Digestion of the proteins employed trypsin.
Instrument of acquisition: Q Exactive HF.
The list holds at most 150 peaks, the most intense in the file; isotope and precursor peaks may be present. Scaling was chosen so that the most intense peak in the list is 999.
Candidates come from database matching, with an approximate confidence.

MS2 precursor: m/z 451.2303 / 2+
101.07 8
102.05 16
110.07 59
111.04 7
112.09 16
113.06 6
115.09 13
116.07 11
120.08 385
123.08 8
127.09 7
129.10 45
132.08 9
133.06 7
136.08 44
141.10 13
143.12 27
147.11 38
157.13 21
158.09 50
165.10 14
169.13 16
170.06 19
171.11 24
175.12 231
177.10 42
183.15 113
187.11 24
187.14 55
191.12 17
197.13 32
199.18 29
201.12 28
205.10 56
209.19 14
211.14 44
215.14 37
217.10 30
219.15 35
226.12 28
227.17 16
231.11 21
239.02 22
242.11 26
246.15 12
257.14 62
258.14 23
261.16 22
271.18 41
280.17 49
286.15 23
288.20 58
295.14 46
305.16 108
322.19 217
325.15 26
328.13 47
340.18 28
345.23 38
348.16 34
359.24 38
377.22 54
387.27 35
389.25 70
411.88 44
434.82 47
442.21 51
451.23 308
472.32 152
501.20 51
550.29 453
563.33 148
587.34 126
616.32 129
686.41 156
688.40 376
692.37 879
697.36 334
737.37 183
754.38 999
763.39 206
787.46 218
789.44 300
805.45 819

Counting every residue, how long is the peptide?
Residues: 7.

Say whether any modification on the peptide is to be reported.
None.

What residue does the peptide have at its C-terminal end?
Residue: arginine (R).

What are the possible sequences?
FGFVEFR
P(correct): 99%
Also possible: none close

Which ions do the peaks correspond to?
Imm-E: 102.05
Imm-R-NH3: 112.09
Imm-F: 120.08
y1-NH3: 158.09
y1: 175.12
a2: 177.10
b2: 205.10
y2-NH3: 305.16
y2: 322.19
y5-H2O^2: 340.18
p^2: 451.23
y4: 550.29
y5: 697.36
y6: 754.38

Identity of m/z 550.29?
It is y4 at m/z 550.29: the last 4 residues (VEFR), charge 1+.